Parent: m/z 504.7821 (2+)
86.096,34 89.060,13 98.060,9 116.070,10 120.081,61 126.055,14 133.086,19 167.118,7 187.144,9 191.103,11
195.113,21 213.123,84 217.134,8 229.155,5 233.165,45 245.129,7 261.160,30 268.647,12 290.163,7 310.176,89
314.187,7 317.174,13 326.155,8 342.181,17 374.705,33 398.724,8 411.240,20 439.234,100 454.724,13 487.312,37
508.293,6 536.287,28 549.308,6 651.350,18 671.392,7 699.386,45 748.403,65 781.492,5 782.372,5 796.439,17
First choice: FLPPPFPPP, 99%
Monoisotopic mass: 1007.5480 Da
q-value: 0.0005
Measured neutral mass: 1007.550 Da
Order not shown by the fragments: F1-L2, P4-F6
Assignments:
439.234: y4-H2O+
310.176: y3+
213.123: y2+
748.403: y7+
120.081: imm F
233.165: a2+
699.386: b6+
86.096: imm L/I
261.160: b2+
536.287: PPPFP internal
195.113: y2-H2O+
651.350: y6+
796.439: b7+
342.181: PPF internal
116.070: y1+
98.060: y1-H2O+
217.134: PF-CO internal
245.129: PF internal
671.392: a6+

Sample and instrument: Organism of origin: Homo sapiens. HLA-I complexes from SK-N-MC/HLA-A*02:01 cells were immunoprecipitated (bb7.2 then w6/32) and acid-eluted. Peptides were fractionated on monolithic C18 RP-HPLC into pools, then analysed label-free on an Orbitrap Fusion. The sample: run type: fraction series; strain: SK-N-MC expressing HLA-A*02:01; material: cells; health: Ewing sarcoma; treatment: interferon gamma; dose: 100 IU/mL; time: 24 h; extract: HLA class I peptides (bb7.2 immunoprecipitation); fraction: 7. Digestion enzyme: none used. Instrument: Orbitrap Fusion, HCD.